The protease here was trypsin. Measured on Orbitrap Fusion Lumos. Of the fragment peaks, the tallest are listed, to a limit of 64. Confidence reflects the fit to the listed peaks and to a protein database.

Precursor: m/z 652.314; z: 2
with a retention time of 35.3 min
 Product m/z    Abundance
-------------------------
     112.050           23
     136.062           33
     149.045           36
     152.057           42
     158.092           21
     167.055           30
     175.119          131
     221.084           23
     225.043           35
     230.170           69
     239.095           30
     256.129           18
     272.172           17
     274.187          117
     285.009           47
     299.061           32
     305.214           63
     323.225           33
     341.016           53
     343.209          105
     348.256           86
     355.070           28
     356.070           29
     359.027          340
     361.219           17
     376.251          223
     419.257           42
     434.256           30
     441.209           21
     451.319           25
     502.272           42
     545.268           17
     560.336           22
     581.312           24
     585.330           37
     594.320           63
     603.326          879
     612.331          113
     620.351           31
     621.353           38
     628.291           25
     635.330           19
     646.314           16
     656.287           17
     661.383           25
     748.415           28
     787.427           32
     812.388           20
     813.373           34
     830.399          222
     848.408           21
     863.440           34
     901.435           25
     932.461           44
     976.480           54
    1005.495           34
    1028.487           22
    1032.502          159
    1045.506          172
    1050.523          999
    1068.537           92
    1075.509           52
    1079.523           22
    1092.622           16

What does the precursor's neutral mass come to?
The value is 1302.613 Da, the product of (m/z − 1.00728) and 2.

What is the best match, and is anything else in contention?
(tmtpro)-APSTSDS(ph)VR
How sure: 98%
Competing matches: n/a

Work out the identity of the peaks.
158.092: y1-NH3, 175.119: y1, 274.187: y2, 305.214: intact tag, 343.209: y3-H3PO4, 348.256: a1, 376.251: b1, 545.268: y5-H3PO4, 560.336: b3, 603.326: precursor-H3PO4^2, 646.314: y6-H3PO4, 661.383: b4, 748.415: b5, 830.399: y8-H3PO4, 863.440: b6, 932.461: b7-H3PO4